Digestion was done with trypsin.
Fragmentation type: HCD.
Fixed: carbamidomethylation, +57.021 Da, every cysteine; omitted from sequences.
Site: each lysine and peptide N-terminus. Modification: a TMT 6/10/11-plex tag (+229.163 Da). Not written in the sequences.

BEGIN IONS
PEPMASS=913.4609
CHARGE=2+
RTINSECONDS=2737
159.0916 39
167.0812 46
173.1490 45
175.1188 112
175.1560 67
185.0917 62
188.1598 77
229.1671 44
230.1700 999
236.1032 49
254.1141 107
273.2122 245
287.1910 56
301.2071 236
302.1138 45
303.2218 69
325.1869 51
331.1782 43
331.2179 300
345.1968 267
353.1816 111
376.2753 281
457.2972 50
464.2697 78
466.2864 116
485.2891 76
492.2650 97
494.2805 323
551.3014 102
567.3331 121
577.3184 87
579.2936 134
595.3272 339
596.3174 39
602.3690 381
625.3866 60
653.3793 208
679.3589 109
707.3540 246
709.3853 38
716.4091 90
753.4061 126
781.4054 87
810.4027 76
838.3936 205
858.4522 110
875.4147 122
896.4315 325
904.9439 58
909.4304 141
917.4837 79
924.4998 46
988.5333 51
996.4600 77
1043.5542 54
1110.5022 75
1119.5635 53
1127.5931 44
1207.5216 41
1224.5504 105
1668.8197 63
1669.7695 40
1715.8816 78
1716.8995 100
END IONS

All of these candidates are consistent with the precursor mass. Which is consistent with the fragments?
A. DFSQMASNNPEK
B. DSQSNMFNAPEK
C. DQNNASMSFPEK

Candidate A. Matches among the b and y ions: 15 for A, 4 for B and 4 for C.

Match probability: 99%
Fragment matches: 376.2753 = y1, 602.3690 = y3, 716.4091 = y4, 917.4837 = y6, 988.5333 = y7, 1119.5635 = y8, 345.1968 = b1, 492.2650 = b2, 579.2936 = b3, 707.3540 = b4, 838.3936 = b5, 909.4304 = b6, 996.4600 = b7, 1110.5022 = b8, 1224.5504 = b9, 1207.5216 = b9-NH3, 464.2697 = a2, 551.3014 = a3, 679.3589 = a4, 810.4027 = a5, 904.9439 = prec-NH3++, 230.1700 = cleaved tag